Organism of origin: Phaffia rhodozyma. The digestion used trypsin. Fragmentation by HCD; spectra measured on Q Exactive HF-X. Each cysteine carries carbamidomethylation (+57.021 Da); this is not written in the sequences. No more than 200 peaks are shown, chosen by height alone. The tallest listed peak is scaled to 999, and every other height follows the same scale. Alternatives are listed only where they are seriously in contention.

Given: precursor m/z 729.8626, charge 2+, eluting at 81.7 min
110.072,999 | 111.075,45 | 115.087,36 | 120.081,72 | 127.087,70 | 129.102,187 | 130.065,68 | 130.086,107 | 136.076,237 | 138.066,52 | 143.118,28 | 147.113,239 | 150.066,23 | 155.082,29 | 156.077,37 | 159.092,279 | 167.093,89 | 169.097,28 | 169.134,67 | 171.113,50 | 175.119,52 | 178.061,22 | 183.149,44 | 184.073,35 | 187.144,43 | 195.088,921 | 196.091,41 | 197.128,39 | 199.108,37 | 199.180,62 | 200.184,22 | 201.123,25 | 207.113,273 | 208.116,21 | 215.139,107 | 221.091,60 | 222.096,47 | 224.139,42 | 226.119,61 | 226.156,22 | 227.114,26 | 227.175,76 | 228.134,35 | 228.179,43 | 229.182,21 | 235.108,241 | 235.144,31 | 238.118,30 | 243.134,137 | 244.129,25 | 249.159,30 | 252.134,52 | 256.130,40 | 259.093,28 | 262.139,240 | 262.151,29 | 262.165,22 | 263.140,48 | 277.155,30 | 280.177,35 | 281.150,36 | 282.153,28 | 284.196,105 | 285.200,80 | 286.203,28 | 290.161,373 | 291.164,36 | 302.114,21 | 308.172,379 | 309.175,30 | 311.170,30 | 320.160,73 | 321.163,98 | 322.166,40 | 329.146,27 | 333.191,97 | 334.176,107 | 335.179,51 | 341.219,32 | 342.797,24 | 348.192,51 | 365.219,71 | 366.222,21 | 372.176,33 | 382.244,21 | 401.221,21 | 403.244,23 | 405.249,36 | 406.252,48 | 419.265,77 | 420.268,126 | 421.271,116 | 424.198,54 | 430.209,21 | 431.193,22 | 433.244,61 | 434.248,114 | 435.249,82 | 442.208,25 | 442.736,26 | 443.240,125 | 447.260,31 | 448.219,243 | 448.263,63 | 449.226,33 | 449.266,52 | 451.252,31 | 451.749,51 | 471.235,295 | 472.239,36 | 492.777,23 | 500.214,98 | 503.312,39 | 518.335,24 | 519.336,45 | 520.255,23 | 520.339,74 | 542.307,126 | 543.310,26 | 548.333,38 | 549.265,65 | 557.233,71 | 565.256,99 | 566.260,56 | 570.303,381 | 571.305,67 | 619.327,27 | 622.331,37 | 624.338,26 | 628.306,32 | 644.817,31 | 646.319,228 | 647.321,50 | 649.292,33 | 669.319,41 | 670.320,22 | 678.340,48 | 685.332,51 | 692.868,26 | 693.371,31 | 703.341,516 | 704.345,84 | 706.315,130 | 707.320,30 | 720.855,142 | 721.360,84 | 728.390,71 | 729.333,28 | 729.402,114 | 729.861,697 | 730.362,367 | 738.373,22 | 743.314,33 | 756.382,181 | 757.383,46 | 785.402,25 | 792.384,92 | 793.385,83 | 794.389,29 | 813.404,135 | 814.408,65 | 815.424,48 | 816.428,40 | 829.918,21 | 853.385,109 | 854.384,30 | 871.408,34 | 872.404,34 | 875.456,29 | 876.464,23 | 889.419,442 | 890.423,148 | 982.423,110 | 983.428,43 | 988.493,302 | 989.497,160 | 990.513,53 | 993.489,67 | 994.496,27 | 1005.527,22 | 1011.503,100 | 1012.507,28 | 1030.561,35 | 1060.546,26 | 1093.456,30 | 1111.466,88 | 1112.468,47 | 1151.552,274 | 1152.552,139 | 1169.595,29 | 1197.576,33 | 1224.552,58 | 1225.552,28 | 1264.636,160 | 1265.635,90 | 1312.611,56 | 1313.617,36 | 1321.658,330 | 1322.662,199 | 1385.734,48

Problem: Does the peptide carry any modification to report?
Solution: No, there is none to report.

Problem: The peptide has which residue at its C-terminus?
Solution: Lysine, K.

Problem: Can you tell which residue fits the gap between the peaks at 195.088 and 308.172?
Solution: Observed difference: 113.084. Matching residue: leucine or isoleucine (L/I). Residue mass: 113.084.

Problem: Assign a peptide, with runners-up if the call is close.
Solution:
* HGLYVWGPTWDK [very high]

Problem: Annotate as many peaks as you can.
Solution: immonium H (110.07) | immonium H M+1 (111.08) | internal-GP-CO (127.09) | y1-H2O (129.10) | y1-NH3 (130.09) | immonium Y (136.08) | internal-GL-CO (143.12) | y1 (147.11) | internal-GP (155.08) | immonium W (159.09) | a2 (167.09) | internal-GL (171.11) | b2 (195.09) | b2 M+1 (196.09) | internal-PT (199.11) | internal-YV-CO (235.14) | internal-GPT-H2O (238.12) | y2-H2O (244.13) | internal-LY-CO (249.16) | internal-GPT (256.13) | y2 (262.14) | internal-YV (263.14) | internal-LY (277.16) | a3 (280.18) | b3-H2O (290.16) | b3-H2O M+1 (291.16) | internal-WD (302.11) | b3 (308.17) | b3 M+1 (309.18) | internal-GLY (334.18) | internal-GLY M+1 (335.18) | y3-H2O (430.21) | y3-NH3 (431.19) | internal-GLYV (433.24) | internal-WGPT (442.21) | a4 (443.24) | y3 (448.22) | y3 M+1 (449.23) | b4 (471.24) | b4 M+1 (472.24) | internal-PTWD (500.21) | a5 (542.31) | a5 M+1 (543.31) | y4 (549.27) | b5 (570.30) | b5 M+1 (571.31) | y5-H2O (628.31) | y5 (646.32) | y5 M+1 (647.32) | y6-H2O (685.33) | y6 (703.34) | y6 M+1 (704.35) | prec-H2O++ (720.86) | prec-H2O++ M+1 (721.36) | a6 (728.39) | prec++ (729.86) | prec++ M+1 (730.36) | b6-H2O (738.37) | b6 (756.38) | b6 M+1 (757.38) | b7 (813.40) | b7 M+1 (814.41) | y7-H2O (871.41) | y7-H2O M+1 (872.40) | y7 (889.42) | y7 M+1 (890.42) | y8 (988.49) | y8 M+1 (989.50) | b9-H2O (993.49) | b9-H2O M+1 (994.50) | b9 (1011.50) | b9 M+1 (1012.51) | y9 (1151.55) | y9 M+1 (1152.55) | a10 (1169.60) | b10 (1197.58) | y10 (1264.64) | y10 M+1 (1265.64) | b11 (1312.61) | b11 M+1 (1313.62) | y11 (1321.66) | y11 M+1 (1322.66)
Another precursor seems to contribute: AYLEEFGSNDWK [z=2] - b2 (235.11) | y2 (333.19) | b3 (348.19) | y5 (649.29) | y6 (706.32) | y7 (853.39) | y8 (982.42) | y9 (1111.47) | y10 (1224.55)